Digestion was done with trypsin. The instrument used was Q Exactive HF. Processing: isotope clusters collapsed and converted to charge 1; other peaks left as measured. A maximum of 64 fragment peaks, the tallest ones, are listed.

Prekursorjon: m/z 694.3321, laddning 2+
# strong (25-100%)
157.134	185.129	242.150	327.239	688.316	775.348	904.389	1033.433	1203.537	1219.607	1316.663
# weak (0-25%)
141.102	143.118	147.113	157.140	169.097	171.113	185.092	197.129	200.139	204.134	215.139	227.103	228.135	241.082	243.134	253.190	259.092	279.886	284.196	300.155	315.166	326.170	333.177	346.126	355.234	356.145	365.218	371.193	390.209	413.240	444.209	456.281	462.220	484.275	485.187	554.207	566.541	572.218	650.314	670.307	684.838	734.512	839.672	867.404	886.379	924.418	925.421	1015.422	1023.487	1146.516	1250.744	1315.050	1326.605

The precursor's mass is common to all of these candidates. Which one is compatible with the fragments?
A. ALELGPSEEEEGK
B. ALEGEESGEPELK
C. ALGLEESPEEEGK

Candidate C, ALGLEESPEEEGK. Matched fragment ions of the b and y series: 8 for A, 4 for B and 14 for C.

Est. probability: 99%
Ions assigned: y(1) +K (147.113), y(2) +G (204.134), y(3) +E (333.177), y(4) +E (462.220), y(6) +PE (688.316), y(7) +S (775.348), y(8) +E (904.389), y(9) +E (1033.433), y(10) +L (1146.516), y(11) +G (1203.537), b(2) +AL (185.129), b(3) +G (242.150), b(4) +L (355.234), b(5) +E (484.275), y(3)-H2O (315.166), y(4)-H2O (444.209), y(6)-H2O (670.307), y(8)-H2O (886.379), y(9)-H2O (1015.422), a(2) (157.134), a(4) (327.239), a(5) (456.281), LG-CO internal (143.118), LG internal (171.113), SP internal (185.092), LE-CO internal (215.139), PE internal (227.103), EE-H2O internal (241.082), LE internal (243.134), EE internal (259.092), LGL internal (284.196), GLE internal (300.155), EES internal (346.126), PEE internal (356.145), LGLE internal (413.240), PEEE internal (485.187)